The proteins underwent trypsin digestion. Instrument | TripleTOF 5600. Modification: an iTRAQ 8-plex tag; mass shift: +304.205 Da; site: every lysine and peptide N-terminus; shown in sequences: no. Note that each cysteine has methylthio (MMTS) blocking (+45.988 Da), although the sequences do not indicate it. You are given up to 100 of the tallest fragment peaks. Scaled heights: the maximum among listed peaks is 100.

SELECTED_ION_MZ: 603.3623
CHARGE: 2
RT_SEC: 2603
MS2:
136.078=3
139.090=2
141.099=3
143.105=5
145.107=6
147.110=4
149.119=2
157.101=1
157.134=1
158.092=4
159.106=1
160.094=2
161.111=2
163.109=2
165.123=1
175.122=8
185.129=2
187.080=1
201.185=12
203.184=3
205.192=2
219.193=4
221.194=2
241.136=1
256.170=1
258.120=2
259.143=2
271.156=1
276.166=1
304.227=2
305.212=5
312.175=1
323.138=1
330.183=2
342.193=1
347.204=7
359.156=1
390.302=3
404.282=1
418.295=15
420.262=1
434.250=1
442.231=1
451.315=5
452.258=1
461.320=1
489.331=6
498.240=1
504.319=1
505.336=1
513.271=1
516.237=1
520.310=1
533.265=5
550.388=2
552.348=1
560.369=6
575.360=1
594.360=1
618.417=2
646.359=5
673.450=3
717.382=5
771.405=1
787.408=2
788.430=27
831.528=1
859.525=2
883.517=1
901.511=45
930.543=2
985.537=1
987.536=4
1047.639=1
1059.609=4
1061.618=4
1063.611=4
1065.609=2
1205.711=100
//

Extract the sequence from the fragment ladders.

Taking the precursor at m/z 603.3623 with its charge of 2+, we get a neutral mass of 1204.710 Da.

Reading the y ions from the C-terminus, with water plus a proton (19.018) as the start:
y1 175.122: +156.104 = R
y2 276.166: +101.044 = T
y3 347.204: +71.038 = A
y ion 533.265: +186.061 = a gap that fits W, or A + D, or E + G (order open)
y ion 646.359: +113.094 = L/I
y ion 717.382: +71.023 = A
y ion 788.430: +71.048 = A
The last y ion falls 417.29 short of MH+, which corresponds to L/I with the terminal +304.21

b ladder from the N-terminus, baseline proton = 1.007:
b1 418.295: +417.288 = L/I with the terminal +304.21
b2 489.331: +71.036 = A
b3 560.369: +71.038 = A
b4 673.450: +113.081 = L/I
b ion 859.525: +186.075 = a gap that fits W, or A + D, or E + G (order open)
b ion 930.543: +71.018 = A
Step from the last b ion to MH+ less water: 257.16 = a gap that fits R + T (order open)

Result: LAAL[gap 186.075]ATR, incomplete where a mass is shown. L is written for L/I.

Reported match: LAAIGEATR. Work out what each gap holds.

186.075: GE, 186.064 by calculation
Total: 1204.708 Da calculated, 1204.710 Da from the precursor.

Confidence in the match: high
Explained peaks: 175.122 -> y_1 | 276.166 -> y_2 | 347.204 -> y_3 | 533.265 -> y_5 | 646.359 -> y_6 | 717.382 -> y_7 | 788.430 -> y_8 | 418.295 -> b_1 | 489.331 -> b_2 | 560.369 -> b_3 | 673.450 -> b_4 | 859.525 -> b_6 | 930.543 -> b_7 | 158.092 -> y_1-NH3 | 259.143 -> y_2-NH3 | 330.183 -> y_3-NH3 | 516.237 -> y_5-NH3 | 771.405 -> y_8-NH3 | 390.302 -> a_1 | 594.360 -> precursor-H2O^2+ | 1205.711 -> precursor | 359.156 -> GEAT internal | 305.212 -> intact tag